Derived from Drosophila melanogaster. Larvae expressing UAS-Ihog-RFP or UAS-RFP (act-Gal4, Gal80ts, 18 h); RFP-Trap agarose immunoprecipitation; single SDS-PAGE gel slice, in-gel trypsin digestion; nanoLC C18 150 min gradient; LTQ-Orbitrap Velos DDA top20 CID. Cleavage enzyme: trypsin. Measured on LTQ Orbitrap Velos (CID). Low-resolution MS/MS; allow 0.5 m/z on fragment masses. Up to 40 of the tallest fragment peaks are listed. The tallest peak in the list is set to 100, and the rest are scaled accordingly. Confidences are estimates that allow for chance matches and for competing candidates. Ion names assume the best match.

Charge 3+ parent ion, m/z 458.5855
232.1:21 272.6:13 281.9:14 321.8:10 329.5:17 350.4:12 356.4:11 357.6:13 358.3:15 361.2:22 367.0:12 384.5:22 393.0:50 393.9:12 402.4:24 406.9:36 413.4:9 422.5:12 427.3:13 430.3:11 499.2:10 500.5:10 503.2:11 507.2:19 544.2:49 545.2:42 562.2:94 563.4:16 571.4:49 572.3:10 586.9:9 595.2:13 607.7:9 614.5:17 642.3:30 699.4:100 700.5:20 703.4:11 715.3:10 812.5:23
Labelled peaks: [(232.1, "y2"), (281.9, "y5++"), (321.8, "b6++"), (350.4, "b7++"), (361.2, "y3"), (367.0, "y7++"), (402.4, "y8++"), (406.9, "b8++"), (430.3, "y4-H2O or a4"), (507.2, "b10++"), (562.2, "y5"), (563.4, "y5 13C"), (571.4, "b5"), (572.3, "b5 13C"), (642.3, "b6"), (699.4, "b7"), (700.5, "b7 13C"), (812.5, "b8")]
Putative IDs:
1. KSELLAGLNSEGR, probability 0.99
Modifications: none
Precursor mass error: +2.6 ppm
Share of listed intensity explained: 58%
Backbone bonds with an ion: 6 of 12
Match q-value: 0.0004
Taxon: Drosophila melanogaster
Order not fixed by the main ion series: K1-L5, N9-S10, G12-R13